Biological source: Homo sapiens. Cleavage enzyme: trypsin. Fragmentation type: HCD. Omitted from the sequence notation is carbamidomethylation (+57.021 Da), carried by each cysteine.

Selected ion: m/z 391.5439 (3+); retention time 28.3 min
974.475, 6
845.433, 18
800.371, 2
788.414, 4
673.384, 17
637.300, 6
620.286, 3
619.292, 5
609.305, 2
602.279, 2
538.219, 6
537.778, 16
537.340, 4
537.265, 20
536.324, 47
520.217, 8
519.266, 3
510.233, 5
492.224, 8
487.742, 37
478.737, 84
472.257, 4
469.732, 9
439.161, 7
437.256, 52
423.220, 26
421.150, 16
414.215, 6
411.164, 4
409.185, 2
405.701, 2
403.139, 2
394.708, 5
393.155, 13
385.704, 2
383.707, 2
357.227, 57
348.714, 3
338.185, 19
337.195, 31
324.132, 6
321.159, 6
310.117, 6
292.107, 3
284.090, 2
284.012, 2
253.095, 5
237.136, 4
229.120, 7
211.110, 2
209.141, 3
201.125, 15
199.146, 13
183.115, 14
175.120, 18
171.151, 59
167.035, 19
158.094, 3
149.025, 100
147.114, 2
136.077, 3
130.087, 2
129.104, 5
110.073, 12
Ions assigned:
478.737	y8-H2O^2+
171.151	a2
437.256	y3
536.324	y4
487.742	y8^2+
337.195	y5^2+
423.220	y7^2+
338.185	y2
845.433	y7
175.120	y1
673.384	y5
201.125	int(VE-CO)
199.146	b2
110.073	imm. H
229.120	int(VE)
439.161	int(EGN(deam)H)
974.475	y8
637.300	b6
321.159	y2-NH3
310.117	int(GN(deam)H)
619.292	b6-H2O
394.708	y6^2+
253.095	int(N(deam)H)
237.136	int(HV)
788.414	y6
136.077	imm. Y
158.094	y1-NH3
209.141	int(HV-CO)
211.110	int(VE-H2O)
409.185	int(GN(deam)HV)
609.305	a6
Match: VVEGN(deam)HVVYR, 99%
PTMs: deamidation on N5
Error: +9.6 ppm
Share of listed intensity explained: 60%
From protein: Cytohesin-3 (CYTH3, O43739)
Protein positions: 351-360
Protein's organism: Homo sapiens
Measured neutral mass: 1171.610 Da
Stretches of unproven order: none